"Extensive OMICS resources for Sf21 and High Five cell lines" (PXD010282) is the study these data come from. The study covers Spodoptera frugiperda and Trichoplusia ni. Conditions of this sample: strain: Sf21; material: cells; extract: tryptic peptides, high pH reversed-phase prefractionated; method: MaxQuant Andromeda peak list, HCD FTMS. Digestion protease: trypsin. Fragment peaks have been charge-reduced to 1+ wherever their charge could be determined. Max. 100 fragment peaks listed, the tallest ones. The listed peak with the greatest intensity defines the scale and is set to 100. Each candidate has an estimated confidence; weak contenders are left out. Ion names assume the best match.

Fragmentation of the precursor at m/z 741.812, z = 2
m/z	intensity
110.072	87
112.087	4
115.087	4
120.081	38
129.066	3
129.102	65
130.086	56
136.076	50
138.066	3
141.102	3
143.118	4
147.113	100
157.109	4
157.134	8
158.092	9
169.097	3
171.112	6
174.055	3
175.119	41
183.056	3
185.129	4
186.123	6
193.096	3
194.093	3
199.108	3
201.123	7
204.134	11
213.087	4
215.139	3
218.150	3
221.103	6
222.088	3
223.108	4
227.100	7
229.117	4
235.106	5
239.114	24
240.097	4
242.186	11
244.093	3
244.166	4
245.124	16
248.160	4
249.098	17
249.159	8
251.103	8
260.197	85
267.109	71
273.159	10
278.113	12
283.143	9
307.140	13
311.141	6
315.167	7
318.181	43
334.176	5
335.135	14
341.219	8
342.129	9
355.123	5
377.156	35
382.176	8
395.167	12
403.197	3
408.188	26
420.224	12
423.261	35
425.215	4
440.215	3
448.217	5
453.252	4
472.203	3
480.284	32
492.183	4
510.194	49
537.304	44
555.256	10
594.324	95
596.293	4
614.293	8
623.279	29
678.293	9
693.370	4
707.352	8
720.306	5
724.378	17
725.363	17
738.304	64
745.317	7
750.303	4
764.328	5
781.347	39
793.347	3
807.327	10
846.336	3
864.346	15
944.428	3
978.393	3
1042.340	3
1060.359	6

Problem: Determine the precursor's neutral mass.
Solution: 1481.609 Da, obtained as 2 × (m/z − 1.00728).

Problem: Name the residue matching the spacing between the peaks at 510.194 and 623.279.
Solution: It works out to 113.085, which fits leucine or isoleucine (L/I) (residue mass 113.084).

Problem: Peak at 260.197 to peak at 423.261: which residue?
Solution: A difference of 163.064 is observed; it matches tyrosine (Y), residue mass 163.063.

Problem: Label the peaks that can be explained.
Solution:
- 147.11: y(1)+ +K
- 260.20: y(2)+ +L
- 423.26: y(3)+ +Y
- 480.28: y(4)+ +G
- 537.30: y(5)+ +G
- 594.32: y(6)+ +G
- 745.32: y(7)+ +C[Trioxidation]
- 267.11: b(2)+ +HE
- 395.17: b(3)+ +Q
- 510.19: b(4)+ +D
- 623.28: b(5)+ +I
- 738.30: b(6)+ +D
- 1060.36: b(10)+
- 129.10: y(1)-H2O+
- 130.09: y(1)-NH3+
- 242.19: y(2)-H2O+
- 249.10: b(2)-H2O+
- 377.16: b(3)-H2O+
- 492.18: b(4)-H2O+
- 239.11: a(2)+
- 201.12: internal DI-CO
- 229.12: internal DI
- 244.09: internal QD
- 278.11: internal GGY
- 334.18: internal GYL
- 335.14: internal GGGY
- 472.20: internal QDID
- 110.07: imm. H
- 136.08: imm. Y

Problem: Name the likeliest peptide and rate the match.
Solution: HEQDIDC[Trioxidation]GGGYLK - 0.90

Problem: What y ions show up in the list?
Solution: y1, y2, y3, y4, y5, y6 and y7.